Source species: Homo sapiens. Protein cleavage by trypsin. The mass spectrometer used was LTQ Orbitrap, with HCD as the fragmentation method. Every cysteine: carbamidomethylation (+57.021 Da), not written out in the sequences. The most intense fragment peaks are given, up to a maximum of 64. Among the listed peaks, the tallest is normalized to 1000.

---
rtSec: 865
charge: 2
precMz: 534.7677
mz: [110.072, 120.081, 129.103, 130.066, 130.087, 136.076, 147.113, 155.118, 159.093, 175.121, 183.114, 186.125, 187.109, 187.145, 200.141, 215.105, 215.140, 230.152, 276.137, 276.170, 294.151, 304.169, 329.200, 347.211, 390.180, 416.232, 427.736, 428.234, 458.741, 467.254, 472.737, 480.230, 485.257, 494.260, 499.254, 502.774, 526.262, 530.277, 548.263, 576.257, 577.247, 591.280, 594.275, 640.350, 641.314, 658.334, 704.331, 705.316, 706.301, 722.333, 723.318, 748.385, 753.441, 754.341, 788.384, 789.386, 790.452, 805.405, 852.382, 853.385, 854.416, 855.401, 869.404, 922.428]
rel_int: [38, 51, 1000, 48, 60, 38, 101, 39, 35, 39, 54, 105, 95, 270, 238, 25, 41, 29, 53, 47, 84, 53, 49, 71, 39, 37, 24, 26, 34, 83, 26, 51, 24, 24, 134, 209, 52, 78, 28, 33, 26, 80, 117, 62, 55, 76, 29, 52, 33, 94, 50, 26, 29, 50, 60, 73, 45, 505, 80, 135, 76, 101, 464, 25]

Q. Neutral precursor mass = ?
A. The calculation (m/z − 1.00728) × 2 returns 1067.521 Da.

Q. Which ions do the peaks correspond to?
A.
m/z 120.081: Imm-F
m/z 129.103: y_1-H2O
m/z 130.087: y_1-NH3
m/z 147.113: y_1
m/z 159.093: Imm-W
m/z 183.114: b_2-NH3
m/z 200.141: b_2
m/z 230.152: y_2-CH4SO
m/z 276.137: y_2-H2O
m/z 294.151: y_2
m/z 329.200: b_3-H2O
m/z 347.211: b_3
m/z 390.180: int FQN
m/z 416.232: y_3-CH4SO
m/z 467.254: y_7-CH4SO++
m/z 480.230: y_3
m/z 499.254: y_7++
m/z 502.774: parent-CH4SO++
m/z 526.262: parent-NH3++
m/z 530.277: y_4-CH4SO
m/z 576.257: int FQNW
m/z 577.247: y_4-NH3
m/z 594.275: y_4
m/z 658.334: y_5-CH4SO
m/z 722.333: y_5
m/z 805.405: y_6-CH4SO
m/z 852.382: y_6-NH3
m/z 869.404: y_6
m/z 922.428: b_7

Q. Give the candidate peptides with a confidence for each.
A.
1) AKFQNWM[Oxidation]K: confident

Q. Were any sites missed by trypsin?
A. 1: after K2.

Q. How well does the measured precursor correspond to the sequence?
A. The calculated m/z is 534.7684, so the error is -1.3 ppm.

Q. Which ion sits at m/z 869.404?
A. The ion observed at m/z 869.404 is y_6. It represents the last 6 residues (FQNWMK), charge 1+.